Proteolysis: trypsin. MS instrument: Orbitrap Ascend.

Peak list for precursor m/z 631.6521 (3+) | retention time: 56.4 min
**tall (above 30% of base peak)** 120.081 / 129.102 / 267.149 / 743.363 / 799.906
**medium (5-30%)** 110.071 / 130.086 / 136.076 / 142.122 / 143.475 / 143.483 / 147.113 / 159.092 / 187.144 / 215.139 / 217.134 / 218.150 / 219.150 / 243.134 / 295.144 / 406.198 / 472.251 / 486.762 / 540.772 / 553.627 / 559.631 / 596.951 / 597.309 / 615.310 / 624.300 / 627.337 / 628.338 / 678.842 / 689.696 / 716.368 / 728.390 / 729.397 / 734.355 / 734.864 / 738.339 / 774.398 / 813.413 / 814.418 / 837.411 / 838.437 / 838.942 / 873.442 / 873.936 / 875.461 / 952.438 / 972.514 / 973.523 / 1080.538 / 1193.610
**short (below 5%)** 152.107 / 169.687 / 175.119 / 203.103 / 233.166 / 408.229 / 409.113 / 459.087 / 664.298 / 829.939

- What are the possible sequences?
  FFIEYLKDVNENYAK [almost certain, 99%]

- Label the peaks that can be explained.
  147.11 y1+; 218.15 y2+; 624.30 y5+; 738.34 y6+; 837.41 y7+; 952.44 y8+; 1080.54 y9+; 540.77 y9++; 1193.61 y10+; 597.31 y10++; 678.84 y11++; 743.36 y12++; 799.91 y13++; 873.44 y14++; 295.14 b2+; 408.23 b3+; 813.41 b6+; 129.10 y1-H2O+; 130.09 y1-NH3+; 734.36 y12-H2O++; 267.15 a2+; 215.14 internal IE-CO; 243.13 internal IE; 406.20 internal IEY; 120.08 immonium F; 136.08 immonium Y

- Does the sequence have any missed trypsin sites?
  1, located after K7.

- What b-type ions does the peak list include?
  b2, b3 and b6.

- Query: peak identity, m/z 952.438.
  Peak m/z 952.438 -> y8+: the last 8 residues (DVNENYAK), charge 1+.

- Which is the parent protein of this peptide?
  Zinc finger protein sdc-3 (sdc-3, P34706), residues 2020 to 2034.